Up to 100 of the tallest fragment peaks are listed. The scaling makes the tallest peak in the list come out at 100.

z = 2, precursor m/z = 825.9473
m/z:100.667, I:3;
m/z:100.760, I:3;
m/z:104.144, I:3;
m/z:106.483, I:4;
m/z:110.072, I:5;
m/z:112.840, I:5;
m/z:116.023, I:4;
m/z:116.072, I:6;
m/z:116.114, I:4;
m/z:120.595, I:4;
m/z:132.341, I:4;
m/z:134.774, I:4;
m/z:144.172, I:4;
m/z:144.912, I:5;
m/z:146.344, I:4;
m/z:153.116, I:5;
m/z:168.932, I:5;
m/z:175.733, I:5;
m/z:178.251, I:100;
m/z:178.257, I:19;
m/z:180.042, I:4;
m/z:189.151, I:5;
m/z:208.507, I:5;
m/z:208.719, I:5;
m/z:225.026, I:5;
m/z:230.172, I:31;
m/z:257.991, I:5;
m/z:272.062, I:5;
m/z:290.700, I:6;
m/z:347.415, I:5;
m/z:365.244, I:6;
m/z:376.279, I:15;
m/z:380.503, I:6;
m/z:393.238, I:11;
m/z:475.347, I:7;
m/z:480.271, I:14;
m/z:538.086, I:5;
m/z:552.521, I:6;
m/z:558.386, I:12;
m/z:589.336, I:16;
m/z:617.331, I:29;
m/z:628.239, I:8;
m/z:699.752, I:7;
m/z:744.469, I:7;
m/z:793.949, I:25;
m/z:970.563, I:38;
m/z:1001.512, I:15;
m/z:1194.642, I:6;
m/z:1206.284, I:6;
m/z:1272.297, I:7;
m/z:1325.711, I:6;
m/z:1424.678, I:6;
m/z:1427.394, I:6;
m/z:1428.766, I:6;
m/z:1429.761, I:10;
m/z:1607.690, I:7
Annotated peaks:
mz,ion
376.279,y1
475.347,y2
393.238,b1
480.271,b2
617.331,b3
558.386,y3-CH4SO
744.469,y4-CH4SO
970.563,y6-CH4SO
365.244,a1
589.336,a3
793.949,p-CH4SO++
110.072,imm. H
230.172,intact tag
First choice: [+229.1629]-YSHPEWM[+15.9949]VK[+229.1629]
Confidence: 0.98
Modifications: a TMT 6/10/11-plex tag on the N-terminus, oxidation on M7 and a TMT 6/10/11-plex tag on K9; Elemental formula: C71[13C]8H117N15[15N]2O19S; Mass error: +9.6 ppm; Cleavages seen: 5 of 8; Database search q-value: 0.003; From protein: 16S rRNA (cytosine(967)-C(5))-methyltransferase (Dhaf_3851, B8FS79); Position in protein: 149-157; Observed mass: 1649.880 Da

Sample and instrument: Species: Desulfitobacterium hafniense DCB-2. Desulfitobacterium hafniense strain DCB-2 was grown in six conditions (pyruvate fermentation and five respiratory combinations of electron donors: pyruvate, lactate, H2; and acceptors: fumarate, the organohalide 3-chloro-4-hydroxyphenylacetate) to identify proteins linked to each energy metabolism. Triplicate cultures (18 samples) were split over two TMT10plex sets with a pooled bridge channel, each set fractionated into 12 OFF-Gel fractions. Experimental condition: strain: DCB-2; material: cells; extract: OFF-Gel peptide fraction; fraction: 09. The proteins had been digested by trypsin. Mass spectrometer: Orbitrap Fusion Lumos. Fragmentation method: HCD.